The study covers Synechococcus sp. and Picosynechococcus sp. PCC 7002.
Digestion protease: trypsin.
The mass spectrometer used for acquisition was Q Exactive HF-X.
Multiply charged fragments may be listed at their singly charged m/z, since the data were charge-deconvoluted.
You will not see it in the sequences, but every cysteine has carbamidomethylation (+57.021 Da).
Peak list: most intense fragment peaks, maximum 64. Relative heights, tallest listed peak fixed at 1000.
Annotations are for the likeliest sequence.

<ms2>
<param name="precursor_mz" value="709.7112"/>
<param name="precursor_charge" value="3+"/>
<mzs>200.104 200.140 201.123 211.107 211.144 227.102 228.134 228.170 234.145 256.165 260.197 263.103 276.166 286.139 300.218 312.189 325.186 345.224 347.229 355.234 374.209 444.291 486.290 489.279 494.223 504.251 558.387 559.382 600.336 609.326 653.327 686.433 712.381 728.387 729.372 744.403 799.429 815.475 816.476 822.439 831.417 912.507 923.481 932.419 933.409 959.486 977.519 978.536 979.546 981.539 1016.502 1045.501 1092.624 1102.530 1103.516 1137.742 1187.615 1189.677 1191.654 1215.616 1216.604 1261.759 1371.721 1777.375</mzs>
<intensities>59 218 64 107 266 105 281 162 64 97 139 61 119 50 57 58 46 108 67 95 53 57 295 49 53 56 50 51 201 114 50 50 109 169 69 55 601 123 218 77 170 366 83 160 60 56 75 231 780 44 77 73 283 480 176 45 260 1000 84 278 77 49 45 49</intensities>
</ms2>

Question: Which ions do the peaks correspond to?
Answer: y2 (260.197); y4 (486.290); y5 (600.336); y6 (728.387); y7 (799.429); y8 (912.507); y17 2+ (978.536); b8 (932.419); b9 (1045.501); b10 (1102.530); b11 (1215.616); a11 (1187.615); internal DLG (286.139); internal GILA (355.234)

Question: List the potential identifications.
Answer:
1. GNDQVRFDLGILAQNPEIK, near certain

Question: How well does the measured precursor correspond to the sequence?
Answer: The calculated m/z equals 709.7113; accordingly, the error equals -0.1 ppm.